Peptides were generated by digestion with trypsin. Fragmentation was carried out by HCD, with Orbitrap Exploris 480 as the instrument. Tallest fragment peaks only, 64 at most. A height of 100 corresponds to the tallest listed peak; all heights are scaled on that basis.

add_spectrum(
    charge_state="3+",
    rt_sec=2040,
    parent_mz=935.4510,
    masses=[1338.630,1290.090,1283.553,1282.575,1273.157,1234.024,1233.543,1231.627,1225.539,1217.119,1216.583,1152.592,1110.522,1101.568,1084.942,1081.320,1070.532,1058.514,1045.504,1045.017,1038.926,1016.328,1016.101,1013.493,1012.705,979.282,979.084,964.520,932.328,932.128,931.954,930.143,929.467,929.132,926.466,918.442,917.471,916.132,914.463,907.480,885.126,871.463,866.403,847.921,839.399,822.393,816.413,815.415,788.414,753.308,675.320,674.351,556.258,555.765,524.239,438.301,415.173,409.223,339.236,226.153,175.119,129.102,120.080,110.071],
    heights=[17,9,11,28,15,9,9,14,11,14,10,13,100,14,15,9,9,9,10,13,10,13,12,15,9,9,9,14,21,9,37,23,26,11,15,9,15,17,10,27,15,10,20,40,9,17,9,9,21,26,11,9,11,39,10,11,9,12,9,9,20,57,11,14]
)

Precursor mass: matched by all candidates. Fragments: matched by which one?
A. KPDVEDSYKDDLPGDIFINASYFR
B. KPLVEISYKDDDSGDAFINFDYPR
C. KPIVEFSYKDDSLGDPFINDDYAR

The answer is C. Series b and y, matched ions: 4 for A, 7 for B and 17 for C.

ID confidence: very high, 99%
Peak labels: 175.119 -> y1 +R; 409.223 -> y3 +YA; 524.239 -> y4 +D; 753.308 -> y6 +ND; 866.403 -> y7 +I; 1110.522 -> y9 +PF; 555.765 -> y9++; 1225.539 -> y10 +D; 1282.575 -> y11 +G; 1233.543 -> y21++; 1290.090 -> y22++ +I; 1338.630 -> y23++ +P; 226.153 -> b2 +KP; 339.236 -> b3 +I; 438.301 -> b4 +V; 964.520 -> b8; 847.921 -> b15++; 839.399 -> b15-NH3++; 120.080 -> Imm-F